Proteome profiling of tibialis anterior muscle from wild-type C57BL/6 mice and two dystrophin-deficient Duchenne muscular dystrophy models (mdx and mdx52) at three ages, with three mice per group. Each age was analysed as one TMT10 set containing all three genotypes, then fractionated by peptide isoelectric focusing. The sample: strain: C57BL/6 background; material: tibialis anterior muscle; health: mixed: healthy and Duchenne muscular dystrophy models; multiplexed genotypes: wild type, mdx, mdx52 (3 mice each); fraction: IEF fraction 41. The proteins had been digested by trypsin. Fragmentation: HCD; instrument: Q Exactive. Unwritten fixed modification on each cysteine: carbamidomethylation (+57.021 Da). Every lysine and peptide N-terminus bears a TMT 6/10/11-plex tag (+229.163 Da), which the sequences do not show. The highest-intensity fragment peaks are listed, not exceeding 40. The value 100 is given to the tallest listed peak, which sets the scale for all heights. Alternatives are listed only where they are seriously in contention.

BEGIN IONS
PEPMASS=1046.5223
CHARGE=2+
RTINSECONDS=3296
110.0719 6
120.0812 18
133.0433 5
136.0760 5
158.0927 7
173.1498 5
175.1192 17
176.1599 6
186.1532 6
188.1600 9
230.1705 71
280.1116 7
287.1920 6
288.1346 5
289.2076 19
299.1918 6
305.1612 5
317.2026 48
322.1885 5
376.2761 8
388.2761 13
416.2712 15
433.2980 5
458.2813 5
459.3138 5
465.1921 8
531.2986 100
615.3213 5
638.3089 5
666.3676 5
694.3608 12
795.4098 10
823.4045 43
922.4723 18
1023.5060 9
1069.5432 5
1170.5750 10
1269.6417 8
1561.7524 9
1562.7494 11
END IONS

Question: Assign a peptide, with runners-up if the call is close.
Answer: SVDYEVFGTVQGVCFR
Assignment confidence: firm

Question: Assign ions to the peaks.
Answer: 120.08: imm(F), 133.04: imm(C(cam)), 136.08: imm(Y), 158.09: y1-NH3, 175.12: y1, 230.17: whole tag, 289.21: a1, 305.16: y2-NH3, 317.20: b1, 322.19: y2, 388.28: a2, 416.27: b2, 465.19: y3-NH3, 531.30: b3, 638.31: y5, 666.37: a4, 694.36: b4, 795.41: a5, 823.40: b5, 922.47: b6, 1023.51: y9, 1069.54: b7, 1170.58: y10, 1269.64: y11, 1561.75: y13, 1562.75: y13 M+1

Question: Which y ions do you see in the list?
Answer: y1, y2, y5, y9, y10, y11 and y13.

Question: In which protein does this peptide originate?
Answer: Acylphosphatase-2 (Acyp2, P56375), residues 16 to 31.

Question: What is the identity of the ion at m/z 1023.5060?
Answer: m/z 1023.5060 is identified as y9, representing the last 9 residues (GTVQGVCFR), charge 1+.